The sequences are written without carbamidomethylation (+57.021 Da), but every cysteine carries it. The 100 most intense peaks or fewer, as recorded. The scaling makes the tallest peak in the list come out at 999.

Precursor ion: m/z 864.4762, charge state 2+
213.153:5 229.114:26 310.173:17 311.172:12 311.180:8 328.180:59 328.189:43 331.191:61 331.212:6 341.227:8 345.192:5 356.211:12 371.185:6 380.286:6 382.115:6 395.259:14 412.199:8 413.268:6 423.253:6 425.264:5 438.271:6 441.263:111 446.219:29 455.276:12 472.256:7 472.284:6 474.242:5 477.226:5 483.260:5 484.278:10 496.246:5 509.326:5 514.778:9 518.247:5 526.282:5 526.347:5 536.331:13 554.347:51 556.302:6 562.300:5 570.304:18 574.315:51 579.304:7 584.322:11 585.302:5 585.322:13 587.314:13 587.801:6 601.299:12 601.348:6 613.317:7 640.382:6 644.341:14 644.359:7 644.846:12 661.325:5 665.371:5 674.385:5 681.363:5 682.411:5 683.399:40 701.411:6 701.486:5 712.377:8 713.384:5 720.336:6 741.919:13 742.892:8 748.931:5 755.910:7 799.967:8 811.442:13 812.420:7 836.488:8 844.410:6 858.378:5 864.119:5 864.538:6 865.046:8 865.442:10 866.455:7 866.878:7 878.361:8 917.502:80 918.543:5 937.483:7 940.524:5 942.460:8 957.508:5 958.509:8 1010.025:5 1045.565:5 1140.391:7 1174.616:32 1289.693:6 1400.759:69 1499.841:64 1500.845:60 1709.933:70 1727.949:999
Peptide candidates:
  EVVLLEQPFVKDPSK (prob. 0.99)
Monoisotopic mass: 1726.9505 Da
Error: -7.3 ppm
Backbone bonds with an ion: 9 of 14
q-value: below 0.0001
Measured neutral mass: 1726.938 Da
Stretches of unproven order: E1-V2, P8-V10, P13-K15
Explained peaks: y3 at 331.19, y4 at 446.22, y5 at 574.32, y8 at 917.50, y9 at 1045.57, y10 at 1174.62, y10^2 at 587.80, y11^2 at 644.34, y12 at 1400.76, y13 at 1499.84, b2 at 229.11, b3 at 328.19, b4 at 441.26, b5 at 554.35, b6 at 683.40, b7 at 811.44, y5-H2O at 556.30, y13-NH3^2 at 741.92, b3-H2O at 310.17, b4-H2O at 423.25, b5-H2O at 536.33, b6-H2O at 665.37, a4 at 413.27, int(LLE) at 356.21, int(LEQ) at 371.19, int(PFVK) at 472.28, int(PFVKD) at 587.31, y11^2+i at 644.85, y13+i at 1500.85

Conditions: Enzyme: trypsin.